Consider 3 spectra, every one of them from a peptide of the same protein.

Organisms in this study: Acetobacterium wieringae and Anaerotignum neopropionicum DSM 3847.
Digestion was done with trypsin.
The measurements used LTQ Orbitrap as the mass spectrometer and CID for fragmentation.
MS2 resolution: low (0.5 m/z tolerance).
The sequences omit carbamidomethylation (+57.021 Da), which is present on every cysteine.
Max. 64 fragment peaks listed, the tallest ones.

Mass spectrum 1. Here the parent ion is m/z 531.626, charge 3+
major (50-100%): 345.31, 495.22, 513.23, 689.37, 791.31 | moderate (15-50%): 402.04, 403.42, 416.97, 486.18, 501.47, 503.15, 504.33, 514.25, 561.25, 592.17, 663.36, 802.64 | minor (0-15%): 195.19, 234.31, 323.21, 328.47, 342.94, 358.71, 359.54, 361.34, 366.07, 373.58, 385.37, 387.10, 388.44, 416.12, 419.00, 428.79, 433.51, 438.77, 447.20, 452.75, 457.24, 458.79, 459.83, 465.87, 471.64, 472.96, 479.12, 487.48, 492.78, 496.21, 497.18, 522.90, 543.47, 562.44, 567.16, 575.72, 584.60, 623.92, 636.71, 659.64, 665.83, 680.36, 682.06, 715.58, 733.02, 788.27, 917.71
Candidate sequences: {"YSDLIAQIQDVLSK": "confident"}
Annotated peaks: y2 234.31; y5 561.25; y6 689.37; y6^2+ 345.31; y7^2+ 402.04; y8^2+ 465.87; y9^2+ 501.47; y13^2+ 715.58; b3 366.07; b4 479.12; b5 592.17; b6 663.36; b7 791.31; b8^2+ 452.75; b11^2+ 623.92; b12^2+ 680.36; y5 M+1 562.44

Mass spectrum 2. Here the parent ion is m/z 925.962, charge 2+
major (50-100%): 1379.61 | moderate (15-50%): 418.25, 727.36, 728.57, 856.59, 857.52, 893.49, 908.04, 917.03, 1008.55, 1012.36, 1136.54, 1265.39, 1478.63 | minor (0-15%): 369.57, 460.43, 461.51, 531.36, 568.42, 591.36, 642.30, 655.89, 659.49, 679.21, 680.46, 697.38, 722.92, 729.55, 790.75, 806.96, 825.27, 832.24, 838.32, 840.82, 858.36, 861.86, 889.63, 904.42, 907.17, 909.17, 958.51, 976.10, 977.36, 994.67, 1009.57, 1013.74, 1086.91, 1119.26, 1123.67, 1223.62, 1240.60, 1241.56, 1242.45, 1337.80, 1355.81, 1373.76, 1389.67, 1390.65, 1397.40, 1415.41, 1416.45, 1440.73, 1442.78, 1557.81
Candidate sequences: {"LGTTVNEQDSFQIAAEK": "confident"}
Annotated peaks: y4 418.25; y5 531.36; y6 659.49; y8 893.49; y9 1008.55; y10 1136.54; y11 1265.39; y12 1379.61; y13 1478.63; y15^2+ 840.82; b9 958.51; y6-17 642.30; b6-18 568.42; b7-18 697.38; b15-18 1557.81; precursor-18^2+ 917.03; y9 M+1 1009.57

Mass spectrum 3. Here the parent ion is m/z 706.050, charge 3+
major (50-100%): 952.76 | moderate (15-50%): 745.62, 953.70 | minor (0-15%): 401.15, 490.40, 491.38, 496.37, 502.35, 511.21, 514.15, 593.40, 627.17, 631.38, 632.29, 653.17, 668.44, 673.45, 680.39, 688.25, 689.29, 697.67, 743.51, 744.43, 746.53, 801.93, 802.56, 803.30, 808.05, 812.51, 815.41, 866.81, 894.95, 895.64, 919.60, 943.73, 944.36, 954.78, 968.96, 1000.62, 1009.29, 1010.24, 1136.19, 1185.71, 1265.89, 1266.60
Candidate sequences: {"VLDGEIGQGLLDKFEGANLK": "confident"}
Annotated peaks: y6 631.38; y12^2+ 653.17; y14^2+ 745.62; y15^2+ 801.93; y17^2+ 894.95; y18^2+ 952.76; y19^2+ 1009.29; b8 812.51; y18-18^2+ 943.73; y6 M+1 632.29

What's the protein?
2,3-diketo-L-gulonate-binding periplasmic protein YiaO (yiaO_2, A0A136WDZ7, Anaerotignum neopropionicum).

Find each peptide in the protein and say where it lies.
LGTTVNEQDSFQIAAEK (46-62), VLDGEIGQGLLDKFEGANLK (135-154), YSDLIAQIQDVLSK (329-342).

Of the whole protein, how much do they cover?
Out of 342 residues, 51; that is 15%.